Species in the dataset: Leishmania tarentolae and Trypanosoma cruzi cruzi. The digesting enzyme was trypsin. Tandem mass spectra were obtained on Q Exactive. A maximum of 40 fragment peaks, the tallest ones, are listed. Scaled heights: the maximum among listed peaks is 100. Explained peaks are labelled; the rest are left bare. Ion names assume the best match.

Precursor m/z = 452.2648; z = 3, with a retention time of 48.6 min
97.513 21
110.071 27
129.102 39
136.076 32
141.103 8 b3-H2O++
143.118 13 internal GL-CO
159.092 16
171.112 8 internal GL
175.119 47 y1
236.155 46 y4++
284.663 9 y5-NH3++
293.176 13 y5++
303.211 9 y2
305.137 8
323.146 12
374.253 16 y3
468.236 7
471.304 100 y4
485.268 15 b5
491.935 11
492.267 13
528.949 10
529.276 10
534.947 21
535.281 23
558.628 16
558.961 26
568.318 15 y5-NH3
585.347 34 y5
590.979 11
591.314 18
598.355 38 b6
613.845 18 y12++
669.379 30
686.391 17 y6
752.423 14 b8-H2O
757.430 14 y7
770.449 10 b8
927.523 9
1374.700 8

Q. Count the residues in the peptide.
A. Residues: 13.

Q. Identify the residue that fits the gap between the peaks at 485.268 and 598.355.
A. The residue mass of leucine or isoleucine (L/I) is 113.084, which matches the gap of 113.087.

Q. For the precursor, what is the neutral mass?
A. Mass (neutral) 1353.773 Da, computed as (m/z − 1.00728) × 3.

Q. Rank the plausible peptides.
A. KGLEGLATNPAKR, probability 99%

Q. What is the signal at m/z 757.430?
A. For m/z 757.430, the assignment is y7: the last 7 residues (ATNPAKR), charge 1+.

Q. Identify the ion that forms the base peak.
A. The peak at m/z 471.304 is y4: the last 4 residues (PAKR), charge 1+.

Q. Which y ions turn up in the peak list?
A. y1, y2, y3, y4, y5, y6, y7 and y12.